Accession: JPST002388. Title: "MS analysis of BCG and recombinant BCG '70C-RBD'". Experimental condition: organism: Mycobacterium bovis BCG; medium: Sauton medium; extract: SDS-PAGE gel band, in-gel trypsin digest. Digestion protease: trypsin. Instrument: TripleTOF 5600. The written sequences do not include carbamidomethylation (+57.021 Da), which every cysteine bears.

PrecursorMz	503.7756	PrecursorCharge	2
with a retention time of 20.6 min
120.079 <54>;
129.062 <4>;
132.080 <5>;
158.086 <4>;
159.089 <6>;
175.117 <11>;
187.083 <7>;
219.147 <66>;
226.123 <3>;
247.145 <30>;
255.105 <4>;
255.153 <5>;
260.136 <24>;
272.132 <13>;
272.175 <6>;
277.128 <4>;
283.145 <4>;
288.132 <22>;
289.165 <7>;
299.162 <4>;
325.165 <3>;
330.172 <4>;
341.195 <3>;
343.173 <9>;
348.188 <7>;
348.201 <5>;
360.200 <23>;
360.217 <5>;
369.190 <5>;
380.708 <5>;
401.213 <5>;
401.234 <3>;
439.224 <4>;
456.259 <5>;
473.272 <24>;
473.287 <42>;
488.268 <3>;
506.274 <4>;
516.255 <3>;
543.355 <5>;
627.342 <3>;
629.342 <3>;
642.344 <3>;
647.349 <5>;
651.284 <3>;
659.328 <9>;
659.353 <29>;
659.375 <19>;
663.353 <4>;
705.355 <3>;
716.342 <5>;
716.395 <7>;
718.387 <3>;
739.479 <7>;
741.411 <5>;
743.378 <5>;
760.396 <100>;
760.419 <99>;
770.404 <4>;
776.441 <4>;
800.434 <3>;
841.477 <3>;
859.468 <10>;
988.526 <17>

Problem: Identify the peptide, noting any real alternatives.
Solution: FVTWLANR
Reliability: 99%

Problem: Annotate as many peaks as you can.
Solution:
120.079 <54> [imm. F];
129.062 <4> [?];
132.080 <5> [?];
158.086 <4> [y1-NH3];
159.089 <6> [imm. W];
175.117 <11> [y1];
187.083 <7> [?];
219.147 <66> [a2];
226.123 <3> [?];
247.145 <30> [b2];
255.105 <4> [?];
255.153 <5> [?];
260.136 <24> [TW-CO internal];
272.132 <13> [y2-NH3];
272.175 <6> [?];
277.128 <4> [?];
283.145 <4> [?];
288.132 <22> [TW internal];
289.165 <7> [y2];
299.162 <4> [?];
325.165 <3> [?];
330.172 <4> [y5(2+)];
341.195 <3> [?];
343.173 <9> [y3-NH3];
348.188 <7> [b3];
348.201 <5> [?];
360.200 <23> [y3];
360.217 <5> [?];
369.190 <5> [?];
380.708 <5> [y6(2+)];
401.213 <5> [TWL internal];
401.234 <3> [?];
439.224 <4> [?];
456.259 <5> [y4-NH3];
473.272 <24> [?];
473.287 <42> [y4];
488.268 <3> [?];
506.274 <4> [?];
516.255 <3> [b4-H2O];
543.355 <5> [?];
627.342 <3> [?];
629.342 <3> [b5-H2O];
642.344 <3> [y5-NH3];
647.349 <5> [b5];
651.284 <3> [?];
659.328 <9> [?];
659.353 <29> [y5];
659.375 <19> [?];
663.353 <4> [?];
705.355 <3> [?];
716.342 <5> [?];
716.395 <7> [?];
718.387 <3> [b6];
739.479 <7> [?];
741.411 <5> [?];
743.378 <5> [y6-NH3];
760.396 <100> [?];
760.419 <99> [y6];
770.404 <4> [?];
776.441 <4> [?];
800.434 <3> [?];
841.477 <3> [y7-H2O];
859.468 <10> [y7];
988.526 <17> [?]

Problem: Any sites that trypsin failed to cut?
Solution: Count: 0.

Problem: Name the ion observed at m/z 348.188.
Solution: mz=348.188; ion=b3; description=the first 3 residues (FVT), charge 1+

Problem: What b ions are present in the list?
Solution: b2, b3, b5 and b6.